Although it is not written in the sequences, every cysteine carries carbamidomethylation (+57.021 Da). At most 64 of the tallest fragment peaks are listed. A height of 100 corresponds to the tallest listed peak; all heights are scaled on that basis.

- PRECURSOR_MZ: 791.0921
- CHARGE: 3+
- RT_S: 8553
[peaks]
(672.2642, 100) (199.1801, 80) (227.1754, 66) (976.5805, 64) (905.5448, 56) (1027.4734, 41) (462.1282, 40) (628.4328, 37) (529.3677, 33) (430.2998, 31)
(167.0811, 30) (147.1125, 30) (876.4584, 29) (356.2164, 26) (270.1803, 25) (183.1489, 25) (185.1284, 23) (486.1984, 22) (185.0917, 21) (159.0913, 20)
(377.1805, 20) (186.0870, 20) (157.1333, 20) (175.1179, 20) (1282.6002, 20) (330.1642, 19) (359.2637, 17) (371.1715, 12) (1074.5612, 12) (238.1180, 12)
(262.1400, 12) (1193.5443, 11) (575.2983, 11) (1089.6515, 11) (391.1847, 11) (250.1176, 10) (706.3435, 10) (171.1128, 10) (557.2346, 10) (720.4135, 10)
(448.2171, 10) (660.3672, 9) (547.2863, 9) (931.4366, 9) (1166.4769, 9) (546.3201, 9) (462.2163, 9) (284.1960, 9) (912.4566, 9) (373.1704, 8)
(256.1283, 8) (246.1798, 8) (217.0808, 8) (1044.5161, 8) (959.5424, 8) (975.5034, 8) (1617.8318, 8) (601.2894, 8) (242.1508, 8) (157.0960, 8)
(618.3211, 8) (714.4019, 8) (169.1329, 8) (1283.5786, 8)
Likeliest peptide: LLEPICDADPSALANYVVALVK (confident)
Mods: only the fixed ones
Monoisotopic mass: 2370.2505 Da
Precursor error: +1.7 ppm
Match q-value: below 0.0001
Precursor neutral mass: 2370.254 Da
Order not shown by the fragments: P4-A8, P10-A12, N15-Y16
Fragment ions: 147.1125 y(1); 157.0960 int. PS-CO; 157.1333 int. AL-CO; 167.0811 int. PS-H2O; 171.1128 int. VA; 185.0917 int. PS; 185.1284 int. AL; 186.0870 int. AN; 199.1801 a(2); 227.1754 b(2); 238.1180 int. PSA-H2O; 246.1798 y(2); 256.1283 int. PSA; 270.1803 int. VVA; 284.1960 int. VAL; 356.2164 b(3); 359.2637 y(3); 371.1715 int. PIC; 377.1805 int. NYV; 430.2998 y(4); 448.2171 int. ANYV; 462.1282 int. CDAD; 486.1984 int. PICD; 529.3677 y(5); 557.2346 int. PICDA; 628.4328 y(6); 672.2642 int. PICDAD; 905.5448 y(8); 912.4566 b(8); 959.5424 y(9)-NH3; 976.5805 y(9); 1027.4734 b(9); 1089.6515 y(10); 1193.5443 b(11)-H2O; 1282.6002 b(12)

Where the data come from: The biological source of the sample is Homo sapiens. Conditions of this sample: material: primary meningeal cells; extract: tryptic digest, total proteome. Enzymatic digestion was performed using trypsin. The mass spectrometer used for acquisition was Q Exactive HF.